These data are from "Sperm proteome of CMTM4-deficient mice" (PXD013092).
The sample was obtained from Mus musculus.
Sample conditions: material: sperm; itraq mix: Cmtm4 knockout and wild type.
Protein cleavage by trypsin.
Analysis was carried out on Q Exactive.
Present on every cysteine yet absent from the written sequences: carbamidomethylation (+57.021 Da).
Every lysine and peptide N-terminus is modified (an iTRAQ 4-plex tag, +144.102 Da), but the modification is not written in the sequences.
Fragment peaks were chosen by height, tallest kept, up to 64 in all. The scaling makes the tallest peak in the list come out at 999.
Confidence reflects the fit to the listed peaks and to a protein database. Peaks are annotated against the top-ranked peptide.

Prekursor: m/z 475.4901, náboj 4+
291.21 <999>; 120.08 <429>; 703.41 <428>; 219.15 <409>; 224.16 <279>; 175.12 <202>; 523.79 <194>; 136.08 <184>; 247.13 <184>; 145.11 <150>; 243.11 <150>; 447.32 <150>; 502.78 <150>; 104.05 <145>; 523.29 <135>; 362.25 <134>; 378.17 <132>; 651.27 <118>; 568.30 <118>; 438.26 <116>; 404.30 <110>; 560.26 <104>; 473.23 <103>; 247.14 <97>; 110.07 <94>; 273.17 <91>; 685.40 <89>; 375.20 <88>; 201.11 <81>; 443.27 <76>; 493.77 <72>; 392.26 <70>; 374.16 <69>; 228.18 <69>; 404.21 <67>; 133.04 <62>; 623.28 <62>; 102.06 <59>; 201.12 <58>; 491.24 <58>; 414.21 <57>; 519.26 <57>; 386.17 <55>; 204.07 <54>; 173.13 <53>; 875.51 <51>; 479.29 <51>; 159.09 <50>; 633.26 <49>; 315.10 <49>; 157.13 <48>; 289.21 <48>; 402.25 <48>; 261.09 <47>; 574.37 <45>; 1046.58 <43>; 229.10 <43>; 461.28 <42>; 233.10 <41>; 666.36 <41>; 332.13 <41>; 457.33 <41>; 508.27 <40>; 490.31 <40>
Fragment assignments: y1 +R (175.12) | y2 +K (447.32) | y2++ (224.16) | y6 (875.51) | y6++ (438.26) | y7++ +E (502.78) | y8++ +M (568.30) | b1 +Q (273.17) | b2 +M (404.21) | b3 +S (491.24) | b4 +C (651.27) | y7-H2O++ (493.77) | b3-H2O (473.23) | b4-H2O (633.26) | a4 (623.28) | internal MEA (332.13) | imm. E (102.06) | imm. M (104.05) | imm. C(cam) (133.04) | intact tag (145.11)
Plausible peptides:
  QMSCLMEALEDKR, confident, 99%
Theoretical neutral mass: 1897.9304 Da | Precursor error: +0.5 ppm | Intensity explained: 28% | Bond coverage: 9 of 12 | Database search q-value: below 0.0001 | From protein: Golgi apparatus protein 1 (Glg1, Q61543) | Position in protein: 1085-1097 | Organism: Mus musculus | Neutral mass: 1897.931 Da | Residues the ladder does not order: A8-D11